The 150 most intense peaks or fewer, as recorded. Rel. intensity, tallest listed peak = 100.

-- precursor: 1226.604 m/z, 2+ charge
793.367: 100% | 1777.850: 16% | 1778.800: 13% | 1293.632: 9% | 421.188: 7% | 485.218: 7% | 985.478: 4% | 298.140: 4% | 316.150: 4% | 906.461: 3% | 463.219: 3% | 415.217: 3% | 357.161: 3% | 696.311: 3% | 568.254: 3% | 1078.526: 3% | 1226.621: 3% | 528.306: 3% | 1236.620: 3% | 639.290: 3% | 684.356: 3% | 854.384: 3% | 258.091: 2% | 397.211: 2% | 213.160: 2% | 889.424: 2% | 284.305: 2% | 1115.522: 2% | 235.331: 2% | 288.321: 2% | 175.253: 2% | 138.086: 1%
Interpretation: VLDSLFPC[+57.0215]VQGGTTAIPGAFGC[+57.0215]GK
Probability: 99%
Next best: none
Calculated monoisotopic mass: 2451.1927 Da
Bond coverage: 13 of 23
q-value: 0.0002
Measured neutral mass: 2451.193 Da
Explained peaks:
- 421.188: y4+
- 568.254: y5+
- 639.290: y6+
- 696.311: y7+
- 793.367: y8+
- 906.461: y9+
- 1078.526: y11+
- 1236.620: y13+
- 1293.632: y14+
- 1777.850: y18+
- 889.424: y18++
- 213.160: b2+
- 415.217: b4+
- 528.306: b5+
- 397.211: b4-H2O+
- 258.091: internal-PC[+57.0215]
- 298.140: internal-LDS-H2O
- 316.150: internal-LDS
- 357.161: internal-PC[+57.0215]V
- 463.219: internal-DSLF
- 485.218: internal-PC[+57.0215]VQ

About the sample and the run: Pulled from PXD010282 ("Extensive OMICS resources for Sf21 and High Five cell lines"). The study covers Spodoptera frugiperda and Trichoplusia ni. The sample: strain: High Five; material: cells; extract: tryptic peptides, high pH reversed-phase prefractionated; method: MaxQuant Andromeda peak list, HCD FTMS. Proteolysis: trypsin. Peaks come from MaxQuant's processed lists, in which most multiply charged fragments are given as 1+.